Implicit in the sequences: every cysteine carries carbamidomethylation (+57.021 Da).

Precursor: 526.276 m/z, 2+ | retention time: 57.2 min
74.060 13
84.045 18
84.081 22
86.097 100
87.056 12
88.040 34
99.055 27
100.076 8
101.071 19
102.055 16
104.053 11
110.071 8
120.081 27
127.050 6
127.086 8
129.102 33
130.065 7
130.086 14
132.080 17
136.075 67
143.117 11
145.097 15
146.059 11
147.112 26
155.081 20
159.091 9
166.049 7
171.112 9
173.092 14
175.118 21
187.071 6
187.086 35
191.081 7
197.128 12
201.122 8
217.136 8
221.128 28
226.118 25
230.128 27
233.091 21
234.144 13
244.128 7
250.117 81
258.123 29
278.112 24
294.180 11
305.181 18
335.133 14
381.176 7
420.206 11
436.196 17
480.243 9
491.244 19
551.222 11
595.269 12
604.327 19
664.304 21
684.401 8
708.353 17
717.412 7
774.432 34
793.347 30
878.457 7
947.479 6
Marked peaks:
84.081: immonium K-NH3
86.097: immonium L/I
87.056: a(1)+
88.040: immonium D
129.102: y(1)-H2O+
130.086: y(1)-NH3+
136.075: immonium Y
147.112: y(1)+
234.144: y(2)+
250.117: a(2)+
278.112: b(2)+
305.181: y(3)+
335.133: b(3)+
420.206: y(4)+
491.244: y(5)+
604.327: y(6)+
717.412: y(7)+
774.432: y(8)+
First choice: NYGLLADASK
ID confidence: 99%
Not ruled out: none
Elemental formula: C46H74N12O16; Calculated mass: 1050.5346 Da; Cleavages seen: 8 of 9; Organism: Sparus aurata; Order taken from the database: N1-Y2

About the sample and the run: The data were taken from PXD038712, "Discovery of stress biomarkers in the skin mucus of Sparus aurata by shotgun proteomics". Sample from Sparus aurata. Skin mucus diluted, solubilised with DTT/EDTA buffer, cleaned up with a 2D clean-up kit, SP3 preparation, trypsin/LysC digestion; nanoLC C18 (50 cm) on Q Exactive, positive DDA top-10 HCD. The protein sample was treated with trypsin for digestion. Instrument used: Q Exactive.